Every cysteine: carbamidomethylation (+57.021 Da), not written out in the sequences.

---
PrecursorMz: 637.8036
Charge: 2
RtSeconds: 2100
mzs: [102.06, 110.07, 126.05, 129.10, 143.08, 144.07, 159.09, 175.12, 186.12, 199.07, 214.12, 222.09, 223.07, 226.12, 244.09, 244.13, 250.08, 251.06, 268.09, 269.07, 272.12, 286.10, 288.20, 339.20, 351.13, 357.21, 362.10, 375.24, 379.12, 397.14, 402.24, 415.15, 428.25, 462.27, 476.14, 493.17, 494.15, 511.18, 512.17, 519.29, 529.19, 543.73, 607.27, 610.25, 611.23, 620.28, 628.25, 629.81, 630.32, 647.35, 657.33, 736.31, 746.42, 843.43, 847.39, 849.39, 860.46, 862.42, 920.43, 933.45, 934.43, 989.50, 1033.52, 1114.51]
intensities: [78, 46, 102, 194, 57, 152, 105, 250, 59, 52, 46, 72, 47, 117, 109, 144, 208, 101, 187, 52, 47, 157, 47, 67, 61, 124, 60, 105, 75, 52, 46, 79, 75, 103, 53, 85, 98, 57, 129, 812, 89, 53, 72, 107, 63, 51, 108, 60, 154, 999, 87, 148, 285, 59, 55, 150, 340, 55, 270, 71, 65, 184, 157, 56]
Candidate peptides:
1) [Acetyl]-ENENVQGSSIR [80%]
Precursor neutral mass: 1273.593 Da
Assignments: {"immonium E": 102.06, "a1": 144.07, "y1": 175.12, "internal NV-CO": 186.12, "internal NV": 214.12, "internal NE": 244.09, "b2-H2O": 268.09, "b2-NH3": 269.07, "b2": 286.10, "y2": 288.20, "y3": 375.24, "b3-H2O": 397.14, "b3": 415.15, "y4": 462.27, "b4-H2O": 511.18, "y5": 519.29, "b4": 529.19, "b5-H2O": 610.25, "b5-NH3": 611.23, "b5": 628.25, "y6-NH3": 630.32, "y6": 647.35, "y7": 746.42, "y8-NH3": 843.43, "y8": 860.46, "y9": 989.50}

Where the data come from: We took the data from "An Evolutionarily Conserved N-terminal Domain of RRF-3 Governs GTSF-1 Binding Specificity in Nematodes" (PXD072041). The study covers Caenorhabditis briggsae and Pristionchus pacificus. The sample: material: whole animals (gravid adults); genotype: wild type; treatment: IgG control (rabbit IgG); time: adult; extract: immunoprecipitation. Digested with trypsin. MS instrument: Q Exactive Plus | fragmentation: HCD.